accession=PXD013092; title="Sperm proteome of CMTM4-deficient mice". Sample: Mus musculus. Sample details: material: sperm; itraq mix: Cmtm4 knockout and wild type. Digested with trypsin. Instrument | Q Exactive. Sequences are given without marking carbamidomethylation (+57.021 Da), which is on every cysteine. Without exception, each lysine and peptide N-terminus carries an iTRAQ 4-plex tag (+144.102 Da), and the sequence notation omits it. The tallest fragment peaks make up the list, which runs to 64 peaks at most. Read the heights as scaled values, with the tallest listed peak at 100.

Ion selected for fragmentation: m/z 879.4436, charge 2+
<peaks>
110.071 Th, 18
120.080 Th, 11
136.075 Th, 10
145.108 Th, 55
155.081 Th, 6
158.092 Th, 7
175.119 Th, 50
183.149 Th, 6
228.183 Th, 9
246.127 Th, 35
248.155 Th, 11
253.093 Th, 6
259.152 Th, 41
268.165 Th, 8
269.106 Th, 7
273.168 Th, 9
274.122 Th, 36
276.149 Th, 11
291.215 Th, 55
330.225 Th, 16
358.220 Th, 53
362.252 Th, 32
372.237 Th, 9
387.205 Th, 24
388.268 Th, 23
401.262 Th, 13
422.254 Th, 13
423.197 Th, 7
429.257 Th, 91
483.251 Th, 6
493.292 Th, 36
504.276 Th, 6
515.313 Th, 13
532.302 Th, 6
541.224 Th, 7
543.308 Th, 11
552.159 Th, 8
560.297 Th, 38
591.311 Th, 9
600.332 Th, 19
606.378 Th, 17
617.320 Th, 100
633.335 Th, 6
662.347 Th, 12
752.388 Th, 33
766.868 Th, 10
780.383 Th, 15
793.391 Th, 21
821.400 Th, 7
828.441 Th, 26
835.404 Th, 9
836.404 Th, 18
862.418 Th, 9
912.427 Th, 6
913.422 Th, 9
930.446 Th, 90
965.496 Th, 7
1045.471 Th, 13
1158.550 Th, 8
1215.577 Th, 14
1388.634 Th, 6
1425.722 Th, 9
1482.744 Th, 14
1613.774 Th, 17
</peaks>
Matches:
1. MGPLGLDHMASSIER: 0.99
Modified residues: only the fixed ones | Precursor mass error: +0.2 ppm | Protein: Heterogeneous nuclear ribonucleoprotein M (Hnrnpm, Q9D0E1) | Protein positions: 456-470 | Neutral mass: 1756.873 Da
What each peak is:
110.071,Imm-H
145.108,intact tag
158.092,y1-NH3
175.119,y1
248.155,a1
268.165,int(GPL)
276.149,b1
423.197,int(GLDH)
483.251,b8++
504.276,y4
515.313,a4
543.308,b4
591.311,y5
600.332,b5
633.335,int(PLGLDH)
662.347,y6
793.391,y7
828.441,b7
912.427,y8-H2O
913.422,y8-NH3
930.446,y8
965.496,b8
1045.471,y9
1158.550,y10
1215.577,y11
1425.722,y13
1482.744,y14